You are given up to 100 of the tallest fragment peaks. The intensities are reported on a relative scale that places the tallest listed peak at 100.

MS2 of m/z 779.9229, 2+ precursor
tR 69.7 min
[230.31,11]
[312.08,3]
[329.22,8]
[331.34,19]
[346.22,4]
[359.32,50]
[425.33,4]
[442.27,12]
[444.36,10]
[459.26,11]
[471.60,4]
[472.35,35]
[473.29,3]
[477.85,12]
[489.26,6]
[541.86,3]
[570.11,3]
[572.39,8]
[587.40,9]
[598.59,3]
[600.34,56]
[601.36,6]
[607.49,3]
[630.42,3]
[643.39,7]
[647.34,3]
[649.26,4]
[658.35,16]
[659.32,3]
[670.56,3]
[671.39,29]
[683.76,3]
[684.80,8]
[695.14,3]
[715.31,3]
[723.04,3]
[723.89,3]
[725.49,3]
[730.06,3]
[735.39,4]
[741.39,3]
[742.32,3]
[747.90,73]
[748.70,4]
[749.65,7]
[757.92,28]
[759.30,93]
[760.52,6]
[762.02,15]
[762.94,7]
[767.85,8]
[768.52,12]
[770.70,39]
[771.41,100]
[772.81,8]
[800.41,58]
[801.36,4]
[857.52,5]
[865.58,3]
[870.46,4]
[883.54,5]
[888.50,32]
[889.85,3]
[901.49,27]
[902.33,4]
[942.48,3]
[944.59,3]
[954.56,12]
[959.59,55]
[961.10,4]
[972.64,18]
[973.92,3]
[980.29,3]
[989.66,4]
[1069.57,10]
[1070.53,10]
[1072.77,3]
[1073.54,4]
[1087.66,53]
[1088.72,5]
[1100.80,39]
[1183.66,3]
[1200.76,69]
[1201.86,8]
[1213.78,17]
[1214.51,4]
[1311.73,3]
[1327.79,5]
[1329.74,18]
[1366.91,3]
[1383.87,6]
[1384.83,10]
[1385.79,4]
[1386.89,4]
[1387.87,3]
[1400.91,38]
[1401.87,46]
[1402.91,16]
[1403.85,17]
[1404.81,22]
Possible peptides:
* [TMT6plex]-ELQAETAQLNGR (confident, 99%)
Theoretical neutral mass: 1557.8314 Da
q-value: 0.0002
Source protein: Uncharacterized protein (PAPYR_4969, A0ABQ8UME4)
Position in protein: 1131-1142
Neutral mass: 1557.831 Da
Interpreted peaks: y3 (346.22), y4 (459.26), y5 (587.40), y6 (658.35), y7 (759.30), y8 (888.50), y9 (959.59), y10 (1087.66), y11 (1200.76), b1 (359.32), b2 (472.35), b3 (600.34), b4 (671.39), b5 (800.41), b6 (901.49), b7 (972.64), b8 (1100.80), b9 (1213.78), b10 (1327.79), b11 (1384.83), y3-NH3 (329.22), y4-NH3 (442.27), y7-H2O (741.39), y8-H2O (870.46), y9-NH3 (942.48), y10-H2O (1069.57), y10-NH3 (1070.53), y11-NH3 (1183.66), b6-H2O (883.54), b7-H2O (954.56), b11-H2O (1366.91), a1 (331.34), a2 (444.36), a3 (572.39), a4 (643.39), a7 (944.59), p-H2O++ (771.41), b2 isotope (473.29), b3 isotope (601.36), y6 isotope (659.32), b5 isotope (801.36), b6 isotope (902.33), y10 isotope (1088.72), y11 isotope (1201.86), b11 isotope (1385.79)

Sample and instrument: Species: Paratrimastix pyriformis. The sample: material: cells; tmt channels: differential centrifugation subcellular fractions (LOPIT). Cleavage enzyme: trypsin. Spectra were recorded on Orbitrap Fusion using CID fragmentation. Expect fragment mass errors of up to 0.5 m/z.